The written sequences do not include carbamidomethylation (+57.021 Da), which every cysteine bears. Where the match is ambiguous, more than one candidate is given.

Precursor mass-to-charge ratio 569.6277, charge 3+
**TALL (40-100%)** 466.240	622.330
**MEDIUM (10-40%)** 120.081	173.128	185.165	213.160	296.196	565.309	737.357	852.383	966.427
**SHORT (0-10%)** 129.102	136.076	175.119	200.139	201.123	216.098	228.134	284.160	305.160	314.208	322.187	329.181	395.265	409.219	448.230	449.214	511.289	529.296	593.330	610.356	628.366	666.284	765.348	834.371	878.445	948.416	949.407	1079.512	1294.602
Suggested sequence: VLTVTNLNDDGVGSFR
Estimated confidence: 99%
Bonds covered: 13 of 15
Neutral mass: 1705.861 Da
Order not shown by the fragments: V1-L2, T5-N6
Labelled peaks:
| m/z | ion |
|---|---|
| 120.081 | imm. F |
| 173.128 | internal TV-CO |
| 175.119 | y_1 |
| 185.165 | a_2 |
| 200.139 | internal NL-CO |
| 201.123 | internal TV |
| 213.160 | b_2 |
| 216.098 | internal TN |
| 228.134 | internal NL |
| 296.196 | b_3-H2O |
| 305.160 | y_2-NH3 |
| 314.208 | b_3 |
| 322.187 | y_2 |
| 329.181 | internal TNL |
| 395.265 | b_4-H2O |
| 409.219 | y_3 |
| 448.230 | y_4-H2O |
| 449.214 | y_4-NH3 |
| 466.240 | y_4 |
| 565.309 | y_5 |
| 610.356 | b_6-H2O |
| 622.330 | y_6 |
| 628.366 | b_6 |
| 737.357 | y_7 |
| 834.371 | y_8-H2O |
| 852.383 | y_8 |
| 948.416 | y_9-H2O |
| 949.407 | y_9-NH3 |
| 966.427 | y_9 |
| 1079.512 | y_10 |
| 1294.602 | y_12 |

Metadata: Taxonomy: Segatella baroniae B14. The protease used was trypsin. Instrument and fragmentation method: Q Exactive HF, HCD.